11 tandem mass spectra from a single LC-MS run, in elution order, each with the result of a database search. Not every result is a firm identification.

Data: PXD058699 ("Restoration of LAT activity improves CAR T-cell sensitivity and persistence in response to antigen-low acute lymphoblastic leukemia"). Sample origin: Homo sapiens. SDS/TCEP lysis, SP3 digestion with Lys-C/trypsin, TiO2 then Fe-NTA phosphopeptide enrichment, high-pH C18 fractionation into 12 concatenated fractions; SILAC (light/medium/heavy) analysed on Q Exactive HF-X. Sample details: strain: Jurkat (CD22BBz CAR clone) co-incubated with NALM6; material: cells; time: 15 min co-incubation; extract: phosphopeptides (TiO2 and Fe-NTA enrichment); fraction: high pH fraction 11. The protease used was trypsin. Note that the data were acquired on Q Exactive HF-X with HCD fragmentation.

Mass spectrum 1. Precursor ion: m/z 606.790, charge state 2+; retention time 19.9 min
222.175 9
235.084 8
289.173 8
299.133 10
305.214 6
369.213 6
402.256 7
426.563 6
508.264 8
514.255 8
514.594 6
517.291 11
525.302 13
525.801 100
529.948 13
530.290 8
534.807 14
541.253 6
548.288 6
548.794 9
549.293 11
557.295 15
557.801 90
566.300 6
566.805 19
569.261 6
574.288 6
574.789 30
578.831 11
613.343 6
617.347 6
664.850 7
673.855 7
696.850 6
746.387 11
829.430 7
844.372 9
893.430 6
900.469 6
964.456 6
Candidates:
- R[Label:13C(6)]GS[Phospho]LSQEM[Oxidation]AK[Label:2H(4)] (confidence 90%)
- R[Label:13C(6)]GSLS[Phospho]QEM[Oxidation]AK[Label:2H(4)] (confidence 10%)
From protein: Biorientation of chromosomes in cell division protein 1-like 1 (BOD1L1, Q8NFC6)
Residues: 1075-1084
Annotation for the leading candidate: 222.175 y2, 289.173 b3-H3PO4, 305.214 y3-CH4SO, 369.213 y3, 402.256 b4-H3PO4, 557.801 precursor-H3PO4 2+, 569.261 b5-H2O, 574.789 precursor-CH4SO 2+, 617.347 b6-H3PO4, 746.387 b7-H3PO4, 844.372 b7, 893.430 b8-H3PO4, 964.456 b9-H3PO4

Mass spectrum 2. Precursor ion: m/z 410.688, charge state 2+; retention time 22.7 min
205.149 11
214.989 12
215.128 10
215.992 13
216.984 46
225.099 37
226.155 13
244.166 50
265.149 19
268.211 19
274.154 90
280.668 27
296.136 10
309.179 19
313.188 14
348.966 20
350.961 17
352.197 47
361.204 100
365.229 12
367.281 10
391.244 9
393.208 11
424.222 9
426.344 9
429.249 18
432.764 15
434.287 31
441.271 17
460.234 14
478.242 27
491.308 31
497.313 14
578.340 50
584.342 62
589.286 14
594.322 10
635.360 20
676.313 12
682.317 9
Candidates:
- SGSLGS[Phospho]AR[Label:13C(6)] (confidence 75%)
- another sequence or form (confidence 25%)
Annotation: 491.308 y5-H3PO4, 578.340 y6-H3PO4, 589.286 y5, 635.360 y7-H3PO4, 676.313 y6

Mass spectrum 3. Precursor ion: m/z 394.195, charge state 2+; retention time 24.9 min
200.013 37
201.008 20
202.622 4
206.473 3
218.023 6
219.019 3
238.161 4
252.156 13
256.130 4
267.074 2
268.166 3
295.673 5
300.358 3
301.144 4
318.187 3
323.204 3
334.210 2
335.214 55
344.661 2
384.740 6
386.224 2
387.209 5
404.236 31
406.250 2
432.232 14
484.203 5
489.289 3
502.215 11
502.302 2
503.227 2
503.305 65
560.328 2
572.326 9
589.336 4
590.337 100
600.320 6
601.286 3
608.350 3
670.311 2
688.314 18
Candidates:
- VSVS[Phospho]PGR[Label:13C(6)] (confidence 99%)
From protein: Serine/arginine repetitive matrix protein 1 (SRRM1, Q8IYB3)
Residues: 428-434
Annotation: 202.622 y4-H3PO4 2+, 238.161 y2, 252.156 y5-H3PO4 2+, 267.074 int(VS[Phospho]), 268.166 b3-H2O, 295.673 y6-H3PO4 2+, 301.144 y5 2+, 318.187 y3-NH3, 335.214 y3, 344.661 y6 2+, 404.236 y4-H3PO4, 484.203 y4-H2O, 502.215 y4, 503.305 y5-H3PO4, 590.337 y6-H3PO4, 601.286 y5, 670.311 y6-H2O, 688.314 y6

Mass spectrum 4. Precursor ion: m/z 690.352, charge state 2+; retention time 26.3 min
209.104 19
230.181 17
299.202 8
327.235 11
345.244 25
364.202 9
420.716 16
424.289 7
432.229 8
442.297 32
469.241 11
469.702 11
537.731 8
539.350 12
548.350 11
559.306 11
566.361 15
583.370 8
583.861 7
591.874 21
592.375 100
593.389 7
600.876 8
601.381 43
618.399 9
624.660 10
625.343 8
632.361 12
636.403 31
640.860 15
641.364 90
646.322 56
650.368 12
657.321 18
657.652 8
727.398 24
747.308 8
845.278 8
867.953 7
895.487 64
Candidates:
- R[Label:13C(6)]R[Label:13C(6)]T[Phospho]AS[Phospho]PPPPPK[Label:2H(4)] (confidence 90%)
From protein: Serine/arginine repetitive matrix protein 1 (SRRM1, Q8IYB3)
Residues: 612-622
Annotation: 230.181 y2-H2O, 327.235 y3-H2O, 345.244 y3, 420.716 b7-H3PO4 2+, 424.289 y4-H2O, 442.297 y4, 469.241 b8-H3PO4 2+, 469.702 b7 2+, 539.350 y5, 636.403 y6, 641.364 precursor-H3PO4 2+, 646.322 b5-H3PO4

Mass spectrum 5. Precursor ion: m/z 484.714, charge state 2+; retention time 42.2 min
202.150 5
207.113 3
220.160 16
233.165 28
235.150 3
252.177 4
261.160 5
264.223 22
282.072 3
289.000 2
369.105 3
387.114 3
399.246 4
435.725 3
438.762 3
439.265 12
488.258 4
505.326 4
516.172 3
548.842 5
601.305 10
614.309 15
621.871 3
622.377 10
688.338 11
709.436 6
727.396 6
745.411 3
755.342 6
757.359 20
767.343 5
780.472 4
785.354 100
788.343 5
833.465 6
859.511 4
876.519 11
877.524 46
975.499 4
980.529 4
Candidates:
- LS[Phospho]SDSFAR[Label:13C(6)] (confidence 90%)
From protein: Bcl-2-like protein 12 (BCL2L12, Q9HB09)
Residues: 157-164
Annotation: 235.150 y2-NH3, 252.177 y2, 399.246 y3, 435.725 precursor-H3PO4 2+, 601.305 y5, 688.338 y6, 757.359 y7-H3PO4

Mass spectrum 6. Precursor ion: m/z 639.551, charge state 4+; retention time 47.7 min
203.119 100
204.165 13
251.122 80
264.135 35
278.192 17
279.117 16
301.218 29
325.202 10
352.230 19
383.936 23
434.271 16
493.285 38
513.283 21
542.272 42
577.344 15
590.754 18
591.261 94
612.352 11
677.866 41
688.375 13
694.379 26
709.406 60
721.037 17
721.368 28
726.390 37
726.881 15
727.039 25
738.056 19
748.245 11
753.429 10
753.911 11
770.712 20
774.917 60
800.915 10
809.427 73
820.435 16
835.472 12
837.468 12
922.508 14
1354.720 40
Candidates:
- FMEQSR[Label:13C(6)]S[Phospho]PSVS[Phospho]PSK[Label:2H(4)]QPVSTSSK[Label:2H(4)] (confidence 45%)
- FMEQSR[Label:13C(6)]S[Phospho]PS[Phospho]VSPSK[Label:2H(4)]QPVSTSSK[Label:2H(4)] (confidence 15%)
- FMEQS[Phospho]R[Label:13C(6)]SPSVS[Phospho]PSK[Label:2H(4)]QPVSTSSK[Label:2H(4)] (confidence 10%)
- another sequence or form (confidence 30%)
Annotation for the leading candidate: 251.122 a2, 279.117 b2, 325.202 y3, 513.283 y5, 577.344 y11 2+, 612.352 y6, 709.406 y7, 753.429 y15-H3PO4 2+, 820.435 y8-NH3, 837.468 y8

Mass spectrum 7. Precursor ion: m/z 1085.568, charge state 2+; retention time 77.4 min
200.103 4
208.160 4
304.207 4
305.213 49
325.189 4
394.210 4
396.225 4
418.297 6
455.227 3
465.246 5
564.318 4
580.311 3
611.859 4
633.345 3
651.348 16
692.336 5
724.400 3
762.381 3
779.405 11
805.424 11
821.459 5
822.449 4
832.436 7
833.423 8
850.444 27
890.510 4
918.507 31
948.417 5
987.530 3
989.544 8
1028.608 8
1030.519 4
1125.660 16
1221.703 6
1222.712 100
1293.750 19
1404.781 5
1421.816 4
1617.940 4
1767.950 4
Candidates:
- AQSVS[Phospho]PVQAPPPGGSAQLLPGK[Label:2H(4)] (confidence 80%)
- AQS[Phospho]VSPVQAPPPGGSAQLLPGK[Label:2H(4)] (confidence 10%)
From protein: Protein capicua homolog (CIC, Q96RK0)
Residues: 1809-1830
Annotation for the leading candidate: 200.103 b2, 208.160 y2, 305.213 y3, 325.189 int(PVQ), 394.210 int(QAPP), 396.225 int(PVQA), 418.297 y4, 455.227 b5-H3PO4, 611.859 y13 2+, 651.348 b7-H3PO4, 779.405 b8-H3PO4, 850.444 b9-H3PO4, 948.417 b9, 1028.608 y11, 1125.660 y12, 1222.712 y13, 1293.750 y14, 1404.781 y15-NH3, 1421.816 y15, 1617.940 y17, 1767.950 b19-H3PO4

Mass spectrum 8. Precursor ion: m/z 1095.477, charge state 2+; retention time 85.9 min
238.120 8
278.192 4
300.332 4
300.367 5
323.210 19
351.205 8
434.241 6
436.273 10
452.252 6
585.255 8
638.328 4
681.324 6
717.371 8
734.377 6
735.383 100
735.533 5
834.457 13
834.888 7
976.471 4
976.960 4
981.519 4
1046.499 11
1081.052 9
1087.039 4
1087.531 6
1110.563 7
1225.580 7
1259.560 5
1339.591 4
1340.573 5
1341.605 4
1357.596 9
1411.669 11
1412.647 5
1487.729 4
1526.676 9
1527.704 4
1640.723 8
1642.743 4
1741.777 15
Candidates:
- AS[Phospho]PITNDGEDEFVPSDGLDK[Label:2H(4)] (confidence 99%)
From protein: DNA topoisomerase 2-beta (TOP2B, Q02880)
Residues: 1399-1418
Annotation: 238.120 b3-H3PO4, 351.205 b4-H3PO4, 436.273 y4, 452.252 b5-H3PO4, 585.255 int(PSDGLD), 638.328 y6, 681.324 b7-H3PO4, 717.371 y7-H2O, 735.383 y7, 834.457 y8, 976.471 y18 2+, 981.519 y9, 1046.499 precursor-H3PO4 2+, 1110.563 y10, 1225.580 y11, 1357.596 b13-H3PO4, 1411.669 y13, 1526.676 y14, 1640.723 y15, 1741.777 y16

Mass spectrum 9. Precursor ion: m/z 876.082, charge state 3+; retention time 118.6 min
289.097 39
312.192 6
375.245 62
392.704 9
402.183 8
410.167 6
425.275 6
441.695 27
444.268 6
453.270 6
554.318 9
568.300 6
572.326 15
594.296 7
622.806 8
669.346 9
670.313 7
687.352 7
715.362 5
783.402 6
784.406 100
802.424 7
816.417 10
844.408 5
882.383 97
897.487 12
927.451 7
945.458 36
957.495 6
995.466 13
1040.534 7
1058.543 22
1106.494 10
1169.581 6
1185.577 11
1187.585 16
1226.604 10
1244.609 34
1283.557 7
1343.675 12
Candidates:
- TPILEDFELEGVC[Carbamidomethyl]QLPDQS[Phospho]PPR[Label:13C(6)] (confidence 99%)
From protein: Treslin (TICRR, Q7Z2Z1)
Residues: 1732-1753
Annotation: 289.097 int(C[Carbamidomethyl]Q), 312.192 b3, 375.245 y3, 392.704 y7-H3PO4 2+, 402.183 int(C[Carbamidomethyl]QL), 425.275 b4, 441.695 y7 2+, 444.268 y4-H3PO4, 453.270 int(PILE), 554.318 b5, 568.300 int(PILED), 572.326 y5-H3PO4, 669.346 b6, 687.352 y6-H3PO4, 784.406 y7-H3PO4, 816.417 b7, 882.383 y7, 897.487 y8-H3PO4, 927.451 b8-H2O, 945.458 b8, 995.466 y8, 1040.534 b9-H2O, 1058.543 b9, 1106.494 y9-NH3, 1169.581 b10-H2O, 1185.577 y10-H3PO4, 1187.585 b10, 1226.604 b11-H2O, 1244.609 b11, 1283.557 y10, 1343.675 b12

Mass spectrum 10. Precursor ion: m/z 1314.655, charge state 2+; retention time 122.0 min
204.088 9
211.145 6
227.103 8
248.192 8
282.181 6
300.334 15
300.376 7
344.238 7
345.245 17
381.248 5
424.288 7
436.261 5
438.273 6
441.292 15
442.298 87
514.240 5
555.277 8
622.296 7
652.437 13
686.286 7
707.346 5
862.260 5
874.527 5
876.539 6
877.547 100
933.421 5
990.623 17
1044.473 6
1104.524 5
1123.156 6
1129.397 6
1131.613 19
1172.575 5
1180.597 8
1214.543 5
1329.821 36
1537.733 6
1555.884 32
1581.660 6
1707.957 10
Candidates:
- GIPLAT[Phospho]GDTS[Phospho]PEPELLPGAPLPPPK[Label:2H(4)] (confidence 45%)
- GIPLATGDT[Phospho]S[Phospho]PEPELLPGAPLPPPK[Label:2H(4)] (confidence 40%)
- GIPLAT[Phospho]GDT[Phospho]SPEPELLPGAPLPPPK[Label:2H(4)] (confidence 5%)
From protein: Eukaryotic translation initiation factor 3 subunit G (EIF3G, O75821)
Residues: 33-57
Annotation for the leading candidate: 211.145 int(IP), 227.103 int(PE), 248.192 y2, 282.181 int(PLA), 345.245 y3, 381.248 b4, 424.288 y4-H2O, 442.298 y4, 652.437 y6, 877.547 y9, 990.623 y10, 1172.575 y22-NH3 2+, 1180.597 y23-H3PO4 2+, 1329.821 y13

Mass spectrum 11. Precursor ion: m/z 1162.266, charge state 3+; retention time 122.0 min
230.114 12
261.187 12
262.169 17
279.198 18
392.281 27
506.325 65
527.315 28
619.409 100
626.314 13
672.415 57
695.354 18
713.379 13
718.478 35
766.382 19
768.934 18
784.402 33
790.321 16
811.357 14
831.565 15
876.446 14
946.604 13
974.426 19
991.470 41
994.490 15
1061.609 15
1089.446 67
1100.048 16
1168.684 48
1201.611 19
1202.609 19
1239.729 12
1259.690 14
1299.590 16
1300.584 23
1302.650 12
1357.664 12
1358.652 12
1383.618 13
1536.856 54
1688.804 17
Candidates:
- HAPTYTIPLS[Phospho]PVLS[Phospho]PTLPAEAPTAQVPPSLPR[Label:13C(6)] (confidence 55%)
- another sequence or form (confidence 45%)
Annotation: 527.315 y10-H2O 2+, 672.415 y6, 766.382 b7-H2O, 768.934 y15 2+, 784.402 b7, 1168.684 y11, 1239.729 y12, 1259.690 b12-H3PO4, 1302.650 y24 2+, 1357.664 b12, 1536.856 y15